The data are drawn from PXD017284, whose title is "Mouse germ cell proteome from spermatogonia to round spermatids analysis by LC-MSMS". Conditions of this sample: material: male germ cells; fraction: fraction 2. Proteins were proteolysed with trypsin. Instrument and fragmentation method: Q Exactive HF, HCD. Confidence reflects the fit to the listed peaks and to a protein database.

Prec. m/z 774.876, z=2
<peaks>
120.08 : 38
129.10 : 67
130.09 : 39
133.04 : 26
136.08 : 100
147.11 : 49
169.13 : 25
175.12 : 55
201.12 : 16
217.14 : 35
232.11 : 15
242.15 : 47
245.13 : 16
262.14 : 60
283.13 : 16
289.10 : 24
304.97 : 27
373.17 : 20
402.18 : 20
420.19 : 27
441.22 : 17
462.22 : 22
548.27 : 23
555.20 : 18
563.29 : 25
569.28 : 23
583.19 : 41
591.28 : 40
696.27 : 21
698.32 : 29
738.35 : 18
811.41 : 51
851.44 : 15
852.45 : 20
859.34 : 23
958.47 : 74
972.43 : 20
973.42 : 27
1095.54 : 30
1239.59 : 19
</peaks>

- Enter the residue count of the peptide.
  Number of residues: 12.

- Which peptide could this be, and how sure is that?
  (pyro)-QTLQHFLEQHER
Estimated probability: 99%

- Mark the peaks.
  {"958.47": "y7", "175.12": "y1", "811.41": "y6", "591.28": "b5", "120.08": "immonium F", "1095.54": "y8", "698.32": "y5", "563.29": "a5", "569.28": "y4", "548.27": "y8^2", "738.35": "b6", "441.22": "y3", "851.44": "b7"}

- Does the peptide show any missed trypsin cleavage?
  Missed sites: 0.

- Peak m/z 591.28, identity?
  m/z 591.28 is assigned as b5, that is, the first 5 residues (QTLQH), charge 1+.

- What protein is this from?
  Pre-mRNA-processing factor 40 homolog B (Prpf40b, Q80W14), residues 348 to 359.

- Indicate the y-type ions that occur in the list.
  y1, y3, y4, y5, y6, y7 and y8.